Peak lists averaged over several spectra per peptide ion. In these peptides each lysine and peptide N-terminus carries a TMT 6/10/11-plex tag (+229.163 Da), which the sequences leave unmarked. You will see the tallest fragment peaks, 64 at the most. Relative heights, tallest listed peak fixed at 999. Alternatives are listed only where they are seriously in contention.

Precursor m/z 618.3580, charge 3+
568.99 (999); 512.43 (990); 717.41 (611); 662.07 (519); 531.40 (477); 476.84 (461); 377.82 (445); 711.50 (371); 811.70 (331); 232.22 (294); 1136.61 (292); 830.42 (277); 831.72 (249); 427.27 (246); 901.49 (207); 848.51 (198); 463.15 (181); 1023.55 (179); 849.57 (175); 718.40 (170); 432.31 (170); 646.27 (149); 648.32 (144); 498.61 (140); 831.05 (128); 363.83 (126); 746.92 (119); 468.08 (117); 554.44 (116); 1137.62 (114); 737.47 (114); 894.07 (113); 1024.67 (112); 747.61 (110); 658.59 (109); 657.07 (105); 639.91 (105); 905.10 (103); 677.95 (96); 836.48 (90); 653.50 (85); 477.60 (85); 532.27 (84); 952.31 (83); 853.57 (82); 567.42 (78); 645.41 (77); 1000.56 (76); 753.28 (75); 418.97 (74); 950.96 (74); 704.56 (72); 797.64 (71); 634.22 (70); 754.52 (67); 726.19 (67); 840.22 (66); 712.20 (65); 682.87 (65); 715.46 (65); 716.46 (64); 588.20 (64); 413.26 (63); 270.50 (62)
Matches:
1. ARPAEVVALWVAEGR | 0.99
Modified residues: only the fixed ones
Elemental formula: C81[13C]4H138N23[15N]O22
Monoisotopic mass: 1852.0522 Da
Share of listed intensity explained: 69%
What each peak is: {"232.22": "y2 +GR", "432.31": "y4 +AE", "531.40": "y5 +V", "717.41": "y6 +W", "830.42": "y7 +L", "901.49": "y8 +A", "1000.56": "y9 +V", "554.44": "b3 +ARP", "377.82": "b5++ +AE", "853.57": "b6 +V", "427.27": "b6++", "476.84": "b7++ +V", "1023.55": "b8 +A", "512.43": "b8++", "1136.61": "b9 +L", "568.99": "b9++", "662.07": "b10++ +W", "711.50": "b11++ +V", "746.92": "b12++ +A", "811.70": "b13++ +E", "840.22": "b14++ +G", "737.47": "b5-NH3", "836.48": "b6-NH3", "831.05": "b14-H2O++", "532.27": "y5 M+1", "718.40": "y6 M+1", "1024.67": "b8 M+1", "1137.62": "b9 M+1"}

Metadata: The sample material stems from Zea mays. The peptide ions were fragmented by CID. Fragment masses are of low resolution, good to about 0.5 m/z.